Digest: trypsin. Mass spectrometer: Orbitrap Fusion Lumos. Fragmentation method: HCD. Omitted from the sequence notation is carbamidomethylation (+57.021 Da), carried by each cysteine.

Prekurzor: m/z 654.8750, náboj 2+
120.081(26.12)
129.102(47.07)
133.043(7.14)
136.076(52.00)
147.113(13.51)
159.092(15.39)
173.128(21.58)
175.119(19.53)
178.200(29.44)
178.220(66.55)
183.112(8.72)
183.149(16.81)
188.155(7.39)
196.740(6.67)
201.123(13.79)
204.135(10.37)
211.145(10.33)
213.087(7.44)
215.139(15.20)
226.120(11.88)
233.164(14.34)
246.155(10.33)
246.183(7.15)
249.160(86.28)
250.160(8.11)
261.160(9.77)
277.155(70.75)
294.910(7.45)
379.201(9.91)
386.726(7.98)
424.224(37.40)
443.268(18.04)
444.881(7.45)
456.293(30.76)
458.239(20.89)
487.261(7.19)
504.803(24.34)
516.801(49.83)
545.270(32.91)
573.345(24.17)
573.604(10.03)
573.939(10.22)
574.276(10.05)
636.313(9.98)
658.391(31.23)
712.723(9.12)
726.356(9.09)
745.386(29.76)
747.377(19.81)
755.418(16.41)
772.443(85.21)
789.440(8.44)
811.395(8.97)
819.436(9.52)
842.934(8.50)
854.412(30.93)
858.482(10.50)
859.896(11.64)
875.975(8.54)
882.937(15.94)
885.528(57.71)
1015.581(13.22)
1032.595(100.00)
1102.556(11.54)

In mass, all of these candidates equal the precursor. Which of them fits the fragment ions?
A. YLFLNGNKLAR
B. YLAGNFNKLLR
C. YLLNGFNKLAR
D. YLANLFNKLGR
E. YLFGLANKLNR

Answer A: YLFLNGNKLAR.

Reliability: near certain
Peak labels: 175.12 is y1+ +R; 246.16 is y2+ +A; 772.44 is y7+; 386.73 is y7++; 885.53 is y8+ +L; 443.27 is y8++; 1032.60 is y9+ +F; 516.80 is y9++; 573.35 is y10++ +L; 277.16 is b2+ +YL; 424.22 is b3+ +F; 755.42 is y7-NH3+; 249.16 is a2+; 233.16 is internal-LF-CO; 261.16 is internal-LF; 120.08 is imm. F; 136.08 is imm. Y